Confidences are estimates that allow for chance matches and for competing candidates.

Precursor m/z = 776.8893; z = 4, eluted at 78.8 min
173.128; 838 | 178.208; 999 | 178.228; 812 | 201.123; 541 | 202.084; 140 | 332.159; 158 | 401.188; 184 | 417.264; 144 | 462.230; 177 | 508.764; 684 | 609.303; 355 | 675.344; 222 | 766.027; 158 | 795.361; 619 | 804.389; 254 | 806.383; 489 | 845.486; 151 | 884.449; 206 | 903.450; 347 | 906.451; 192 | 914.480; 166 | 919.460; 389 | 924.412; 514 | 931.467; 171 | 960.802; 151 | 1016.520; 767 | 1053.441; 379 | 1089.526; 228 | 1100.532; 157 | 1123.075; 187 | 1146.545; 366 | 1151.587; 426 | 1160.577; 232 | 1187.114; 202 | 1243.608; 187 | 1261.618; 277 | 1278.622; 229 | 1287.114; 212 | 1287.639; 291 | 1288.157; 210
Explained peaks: 417.26 [y2] | 675.34 [y4] | 806.38 [y5] | 919.46 [y6] | 1016.52 [y7] | 508.76 [y7^2] | 1160.58 [y9] | 1261.62 [y10] | 1243.61 [y23^2] | 1287.11 [y24^2] | 201.12 [b2] | 332.16 [b3] | 804.39 [b8] | 1278.62 [y24-17^2] | 401.19 [b4-18] | 1100.53 [b12-18] | 173.13 [a2] | 202.08 [int. SN]
Plausible peptides:
#1 SLMSISNAGSGLLSHSSTLTGSPIMEEK[+114.0429]R (0.90)
Modifications: a diglycine remnant of ubiquitin on K28
Theoretical neutral mass: 3103.5278 Da
Error: +0.1 ppm
Explained intensity: 46%
Protein match: Angiomotin (AMOT, Q4VCS5)
Residues: 787-815
Species: Homo sapiens
Precursor neutral mass: 3103.528 Da
Order not fixed by the main ion series: S1-L2, S4-I5, N7-A8, G9-L19, G21-S22, K28-R29
Another precursor seems to contribute: AFVHWYVGEGMEEGEFSEAR, charge 3, m/z 777.34; its peaks: 462.23 [y4] | 609.30 [y5] | 795.36 [y7] | 903.45 [b7] | 924.41 [y8] | 1053.44 [y9]

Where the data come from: In terms of species, the sample is from Homo sapiens. Conditions of this sample: strain: HEK293T; material: cells; genotype: mysterin wild type overexpression; extract: K-ε-GG ubiquitin remnant peptide enrichment. Proteolysis was carried out with trypsin. Precursors were fragmented using HCD; instrument: Orbitrap Fusion Lumos.